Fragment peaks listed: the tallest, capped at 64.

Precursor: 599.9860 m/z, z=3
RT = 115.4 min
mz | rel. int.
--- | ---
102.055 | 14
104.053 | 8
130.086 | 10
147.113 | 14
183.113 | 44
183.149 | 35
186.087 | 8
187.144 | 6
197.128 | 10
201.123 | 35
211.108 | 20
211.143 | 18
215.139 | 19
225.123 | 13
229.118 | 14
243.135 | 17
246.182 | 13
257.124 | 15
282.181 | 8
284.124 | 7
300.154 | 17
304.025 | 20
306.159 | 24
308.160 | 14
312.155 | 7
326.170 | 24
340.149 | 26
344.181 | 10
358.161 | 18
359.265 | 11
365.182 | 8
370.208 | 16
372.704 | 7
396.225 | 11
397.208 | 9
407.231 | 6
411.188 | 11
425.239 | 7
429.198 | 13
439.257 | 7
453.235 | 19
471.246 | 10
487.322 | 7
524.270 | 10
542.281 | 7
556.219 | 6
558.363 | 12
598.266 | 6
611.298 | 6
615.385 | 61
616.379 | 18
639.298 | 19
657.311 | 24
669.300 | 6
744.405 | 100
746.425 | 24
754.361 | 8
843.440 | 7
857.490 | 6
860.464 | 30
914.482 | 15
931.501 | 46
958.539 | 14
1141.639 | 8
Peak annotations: y1 +K at 147.11 | y2 +V at 246.18 | y3 +L at 359.27 | y4 +Q at 487.32 | y5 +A at 558.36 | y6 +G at 615.39 | y7 +M at 746.43 | y8 +N at 860.46 | y9 +A at 931.50 | y11 +PI at 1141.64 | b2 +EV at 229.12 | b3 +E at 358.16 | b4 +L at 471.25 | b5 +A at 542.28 | b6 +D at 657.31 | b7 +P at 754.36 | y1-NH3 at 130.09 | y8-NH3 at 843.44 | y9-NH3 at 914.48 | b2-H2O at 211.11 | b3-H2O at 340.15 | b4-H2O at 453.24 | b5-H2O at 524.27 | b6-H2O at 639.30 | a1 at 102.06 | a2 at 201.12 | internal-PI-CO at 183.15 | internal-AN at 186.09 | internal-PI at 211.14 | internal-EL-CO at 215.14 | internal-EL-H2O at 225.12 | internal-EL at 243.14 | internal-GAQ at 257.12 | internal-PIA at 282.18 | internal-ADP at 284.12 | internal-LAD at 300.15 | internal-DPI at 326.17 | internal-GAQL at 370.21 | internal-PIAN at 396.23 | internal-LADP at 397.21 | internal-ELAD at 429.20 | imm. M at 104.05
Rank 1: EVELADPIANMGAQLVK (firm, 99%)
Modifications: none; Theoretical neutral mass: 1796.9342 Da; Matched intensity: 68%; Backbone bonds with an ion: 15 of 16; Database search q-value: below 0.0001; Protein: Chaperonin GroEL (groEL, A0AAI8QI73); Species: Helicobacter cinaedi; Measured neutral mass: 1796.936 Da; Residues whose order the peaks leave open: E1-V2

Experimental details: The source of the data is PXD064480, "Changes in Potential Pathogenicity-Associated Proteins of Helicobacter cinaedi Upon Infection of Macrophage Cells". This sample is of Helicobacter cinaedi CCUG 18818 = ATCC BAA-847 origin. Sample conditions: strain: ATCC BAA-847. The digesting enzyme was trypsin. Instrument for these spectra: Q Exactive HF.